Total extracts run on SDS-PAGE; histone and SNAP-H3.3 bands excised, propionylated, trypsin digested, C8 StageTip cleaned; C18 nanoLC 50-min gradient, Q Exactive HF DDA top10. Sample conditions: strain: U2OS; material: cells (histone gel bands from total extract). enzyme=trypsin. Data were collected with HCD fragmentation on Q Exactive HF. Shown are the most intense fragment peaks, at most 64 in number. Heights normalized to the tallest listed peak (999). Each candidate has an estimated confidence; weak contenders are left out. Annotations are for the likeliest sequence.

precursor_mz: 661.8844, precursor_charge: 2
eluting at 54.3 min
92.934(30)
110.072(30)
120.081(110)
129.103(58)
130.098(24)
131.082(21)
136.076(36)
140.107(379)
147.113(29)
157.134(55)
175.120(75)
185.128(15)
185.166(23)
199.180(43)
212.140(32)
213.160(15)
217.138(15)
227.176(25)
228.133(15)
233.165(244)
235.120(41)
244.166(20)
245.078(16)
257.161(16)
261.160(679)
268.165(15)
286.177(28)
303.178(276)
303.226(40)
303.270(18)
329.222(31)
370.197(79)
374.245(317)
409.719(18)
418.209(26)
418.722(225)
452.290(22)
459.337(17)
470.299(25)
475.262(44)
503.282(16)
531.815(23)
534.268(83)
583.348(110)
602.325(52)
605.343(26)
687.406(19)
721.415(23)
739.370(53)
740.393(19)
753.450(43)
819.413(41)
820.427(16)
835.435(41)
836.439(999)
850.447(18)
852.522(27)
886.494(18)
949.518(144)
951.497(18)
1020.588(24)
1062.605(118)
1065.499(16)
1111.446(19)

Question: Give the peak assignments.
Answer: 175.120 [y1+ +R], 303.178 [y2+ +Q], 418.209 [y3+ +D], 602.325 [y4+ +K[+56.0262]], 370.197 [y5++ +H], 836.439 [y6+ +P], 418.722 [y6++], 949.518 [y7+ +L], 475.262 [y7++], 1062.605 [y8+ +L], 531.815 [y8++], 605.343 [y9++ +F], 261.160 [b2+ +LF], 374.245 [b3+ +L], 1020.588 [b8+], 819.413 [y6-NH3+], 409.719 [y6-H2O++], 233.165 [a2+], 199.180 [int. LL-CO], 227.176 [int. LL], 235.120 [int. PH], 534.268 [int. PHK[+56.0262]D], 110.072 [immonium H], 120.081 [immonium F]

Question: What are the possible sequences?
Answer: LFLLPHK[+56.0262]DQR (probable)

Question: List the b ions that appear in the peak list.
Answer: b2, b3 and b8.

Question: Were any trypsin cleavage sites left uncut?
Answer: No missed cleavages.